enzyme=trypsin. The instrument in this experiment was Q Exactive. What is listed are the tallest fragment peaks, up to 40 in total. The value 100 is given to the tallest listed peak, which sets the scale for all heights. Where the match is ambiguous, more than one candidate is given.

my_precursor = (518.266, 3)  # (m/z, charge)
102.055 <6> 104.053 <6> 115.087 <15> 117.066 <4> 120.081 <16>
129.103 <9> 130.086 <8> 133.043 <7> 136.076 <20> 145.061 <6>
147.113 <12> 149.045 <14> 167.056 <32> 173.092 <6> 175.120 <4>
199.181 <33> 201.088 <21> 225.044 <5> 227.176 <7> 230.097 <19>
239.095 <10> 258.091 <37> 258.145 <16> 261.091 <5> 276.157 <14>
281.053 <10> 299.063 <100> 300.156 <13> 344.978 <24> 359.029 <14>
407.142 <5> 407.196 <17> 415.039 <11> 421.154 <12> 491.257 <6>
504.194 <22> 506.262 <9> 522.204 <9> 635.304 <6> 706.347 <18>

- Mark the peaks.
  - 147.113: y1
- 276.157: y2
- 407.196: y3
- 506.262: y4
- 635.304: y5
- 706.347: y6
- 227.176: b2
- 129.103: y1-H2O
- 130.086: y1-NH3
- 258.145: y2-H2O
- 199.181: a2
- 300.156: internal VAE
- 421.154: internal PC(+57.02)Y
- 522.204: internal PC(+57.02)YT
- 102.055: imm. E
- 104.053: imm. M
- 133.043: imm. C(cam)
- 136.076: imm. Y

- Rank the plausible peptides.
  ILPC(+57.02)YTVAEVMEK, probability 0.99

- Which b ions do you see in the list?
  b2.

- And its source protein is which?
  ArgE/DapE family peptidase (HMPREF9195_02074, A0AA87TE75, Treponema medium), residues 288 to 300.

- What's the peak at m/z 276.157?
  The peak at m/z 276.157 is the ion y2, which here means the last 2 residues (EK), charge 1+.